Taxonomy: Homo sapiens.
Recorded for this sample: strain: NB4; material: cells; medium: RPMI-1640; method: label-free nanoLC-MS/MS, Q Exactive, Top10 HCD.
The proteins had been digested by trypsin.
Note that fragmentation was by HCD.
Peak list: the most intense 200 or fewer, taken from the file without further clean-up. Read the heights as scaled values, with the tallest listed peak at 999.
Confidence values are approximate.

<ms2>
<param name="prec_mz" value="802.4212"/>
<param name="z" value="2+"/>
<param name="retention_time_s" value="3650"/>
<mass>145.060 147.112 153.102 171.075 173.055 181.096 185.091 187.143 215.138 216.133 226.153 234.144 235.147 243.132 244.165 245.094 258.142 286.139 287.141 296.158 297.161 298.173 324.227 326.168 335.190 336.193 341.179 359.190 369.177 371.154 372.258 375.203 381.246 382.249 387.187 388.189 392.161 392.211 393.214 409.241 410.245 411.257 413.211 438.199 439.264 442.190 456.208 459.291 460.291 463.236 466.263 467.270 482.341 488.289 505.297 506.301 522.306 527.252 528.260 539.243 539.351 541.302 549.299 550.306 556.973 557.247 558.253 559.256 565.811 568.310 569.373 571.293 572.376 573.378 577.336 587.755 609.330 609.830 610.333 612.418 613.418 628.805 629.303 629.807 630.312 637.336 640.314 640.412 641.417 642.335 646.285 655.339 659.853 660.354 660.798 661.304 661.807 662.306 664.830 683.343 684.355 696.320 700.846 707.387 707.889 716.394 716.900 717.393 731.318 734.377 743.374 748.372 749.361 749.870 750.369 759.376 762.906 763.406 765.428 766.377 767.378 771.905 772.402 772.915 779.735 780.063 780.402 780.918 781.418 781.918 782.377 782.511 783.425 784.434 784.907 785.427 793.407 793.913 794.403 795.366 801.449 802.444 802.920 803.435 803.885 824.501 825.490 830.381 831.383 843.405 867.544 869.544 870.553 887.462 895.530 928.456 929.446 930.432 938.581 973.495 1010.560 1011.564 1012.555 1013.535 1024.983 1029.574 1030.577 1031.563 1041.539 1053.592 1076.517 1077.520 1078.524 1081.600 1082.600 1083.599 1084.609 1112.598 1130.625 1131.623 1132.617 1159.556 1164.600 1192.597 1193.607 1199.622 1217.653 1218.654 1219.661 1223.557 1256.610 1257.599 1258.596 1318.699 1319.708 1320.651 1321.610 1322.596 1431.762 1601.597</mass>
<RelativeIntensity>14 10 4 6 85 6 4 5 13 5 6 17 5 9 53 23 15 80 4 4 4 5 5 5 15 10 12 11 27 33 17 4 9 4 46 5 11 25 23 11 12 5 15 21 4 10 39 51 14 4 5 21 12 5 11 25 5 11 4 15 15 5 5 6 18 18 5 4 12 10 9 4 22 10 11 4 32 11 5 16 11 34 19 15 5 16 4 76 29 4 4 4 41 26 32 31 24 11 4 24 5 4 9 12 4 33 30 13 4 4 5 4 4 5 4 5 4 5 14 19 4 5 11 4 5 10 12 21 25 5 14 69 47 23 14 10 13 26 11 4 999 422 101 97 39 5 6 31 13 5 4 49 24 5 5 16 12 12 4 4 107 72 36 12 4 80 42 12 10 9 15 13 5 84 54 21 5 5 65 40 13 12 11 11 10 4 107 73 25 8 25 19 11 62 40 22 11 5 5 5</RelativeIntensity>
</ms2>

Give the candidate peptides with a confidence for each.
(carb)-ELTSTC(cam)SPIISKPK (confident)

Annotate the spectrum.
147.112 [y1] | 244.165 [y2] | 372.258 [y3] | 459.291 [y4] | 572.376 [y5] | 782.511 [y7] | 869.544 [y8] | 1029.574 [y9] | 1130.625 [y10] | 565.811 [y10(2+)] | 1217.653 [y11] | 609.330 [y11(2+)] | 1318.699 [y12] | 659.853 [y12(2+)] | 716.394 [y13(2+)] | 173.055 [b1] | 286.139 [b2] | 387.187 [b3] | 226.153 [y2-H2O] | 1012.555 [y9-NH3] | 707.387 [y13-H2O(2+)] | 369.177 [b3-H2O] | 456.208 [b4-H2O] | 145.060 [a1] | 258.142 [a2] | 359.190 [a3] | 793.407 [precursor-H2O(2+)] | 793.913 [precursor-NH3(2+)] | 185.091 [int(SP)] | 187.143 [int(LT-CO)] | 215.138 [int(LT)] | 216.133 [int(SK)] | 298.173 [int(SPI)] | 324.227 [int(PII)] | 411.257 [int(SPII)] | 539.351 [int(PIISK)] | 287.141 [b2 13C] | 388.189 [b3 13C] | 460.291 [y4 13C] | 573.378 [y5 13C] | 609.830 [y11(2+) 13C] | 610.333 [y11(2+) 13C2] | 660.354 [y12(2+) 13C] | 707.889 [y13-H2O(2+) 13C] | 716.900 [y13(2+) 13C] | 870.553 [y8 13C] | 1030.577 [y9 13C] | 1131.623 [y10 13C] | 1132.617 [y10 13C2] | 1218.654 [y11 13C] | 1219.661 [y11 13C2] | 1319.708 [y12 13C]

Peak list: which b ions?
b1, b2 and b3.

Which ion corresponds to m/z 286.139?
Peak m/z 286.139 -> b2: the first 2 residues (EL), charge 1+.

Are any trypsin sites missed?
It has none.

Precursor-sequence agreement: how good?
The theoretical value, m/z 802.4216, yields a relative error of -0.5 ppm.